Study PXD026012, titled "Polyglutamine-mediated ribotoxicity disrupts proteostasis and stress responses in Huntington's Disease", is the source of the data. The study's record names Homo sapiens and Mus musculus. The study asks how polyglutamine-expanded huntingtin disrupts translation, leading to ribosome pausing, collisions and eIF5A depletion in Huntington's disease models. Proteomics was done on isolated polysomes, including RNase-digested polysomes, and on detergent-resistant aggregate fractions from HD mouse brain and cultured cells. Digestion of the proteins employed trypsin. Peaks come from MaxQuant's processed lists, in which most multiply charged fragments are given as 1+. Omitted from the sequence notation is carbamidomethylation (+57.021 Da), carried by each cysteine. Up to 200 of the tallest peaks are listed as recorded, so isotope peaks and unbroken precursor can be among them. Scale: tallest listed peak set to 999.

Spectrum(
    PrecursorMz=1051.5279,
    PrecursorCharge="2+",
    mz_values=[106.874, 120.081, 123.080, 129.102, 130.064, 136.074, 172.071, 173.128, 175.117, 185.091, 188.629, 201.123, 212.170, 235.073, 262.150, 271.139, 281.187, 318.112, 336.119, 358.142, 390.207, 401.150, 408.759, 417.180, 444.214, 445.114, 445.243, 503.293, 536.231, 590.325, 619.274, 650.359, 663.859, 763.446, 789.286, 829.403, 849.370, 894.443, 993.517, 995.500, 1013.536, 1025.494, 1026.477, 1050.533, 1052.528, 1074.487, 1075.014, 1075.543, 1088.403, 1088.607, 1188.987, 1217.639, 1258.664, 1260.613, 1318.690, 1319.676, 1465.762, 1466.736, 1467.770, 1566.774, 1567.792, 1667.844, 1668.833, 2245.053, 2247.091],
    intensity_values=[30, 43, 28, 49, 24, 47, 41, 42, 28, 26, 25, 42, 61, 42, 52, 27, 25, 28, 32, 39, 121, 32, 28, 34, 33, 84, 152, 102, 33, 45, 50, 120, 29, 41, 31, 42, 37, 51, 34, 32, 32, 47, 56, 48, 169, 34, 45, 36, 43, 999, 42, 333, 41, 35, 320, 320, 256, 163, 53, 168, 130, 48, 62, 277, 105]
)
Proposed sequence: SISM(ox)TTFTEPEVLFLQSR (confidence 99%)
Error: +0.5 ppm; Bonds covered: 13 of 17
Peak assignments: [(120.08, "imm. F"), (173.13, "a2"), (175.12, "y1"), (201.12, "b2"), (235.07, "int SM(ox)"), (262.15, "y2"), (318.11, "int SM(ox)T-H2O"), (336.12, "int SM(ox)T"), (390.21, "y3"), (417.18, "b4-H2O"), (503.29, "y4"), (536.23, "b5"), (619.27, "b6-H2O"), (650.36, "y5"), (763.45, "y6"), (1088.61, "y9"), (1217.64, "y10"), (1318.69, "y11"), (1465.76, "y12"), (1667.84, "y14")]